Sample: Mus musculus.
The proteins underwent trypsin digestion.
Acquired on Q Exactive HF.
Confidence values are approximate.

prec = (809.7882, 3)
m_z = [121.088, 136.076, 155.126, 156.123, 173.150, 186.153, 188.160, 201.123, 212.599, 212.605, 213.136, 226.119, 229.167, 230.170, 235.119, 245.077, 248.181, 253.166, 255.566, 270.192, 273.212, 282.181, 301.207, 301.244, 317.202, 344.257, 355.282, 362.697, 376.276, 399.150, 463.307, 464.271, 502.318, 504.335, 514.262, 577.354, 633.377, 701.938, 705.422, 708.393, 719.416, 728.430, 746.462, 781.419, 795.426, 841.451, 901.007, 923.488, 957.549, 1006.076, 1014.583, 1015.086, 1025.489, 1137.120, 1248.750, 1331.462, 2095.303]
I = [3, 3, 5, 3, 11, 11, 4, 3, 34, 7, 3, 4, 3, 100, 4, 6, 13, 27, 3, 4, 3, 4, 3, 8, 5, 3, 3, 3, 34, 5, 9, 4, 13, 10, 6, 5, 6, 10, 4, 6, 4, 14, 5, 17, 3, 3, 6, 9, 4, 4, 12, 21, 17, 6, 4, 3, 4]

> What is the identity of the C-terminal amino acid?
Lysine, i.e. K.

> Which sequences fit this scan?
  EDLRLPEGDLGK[+229.1629]EIEQK[+229.1629] (very strong)

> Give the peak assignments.
230.170 tag ion
245.077 b_2
376.276 y_1
399.150 int PEGD
504.335 y_2
514.262 b_4
633.377 y_3
701.938 y_8++
728.430 y_15+++
746.462 y_4
841.451 b_13++
901.007 y_12++
957.549 y_13++
1025.489 b_9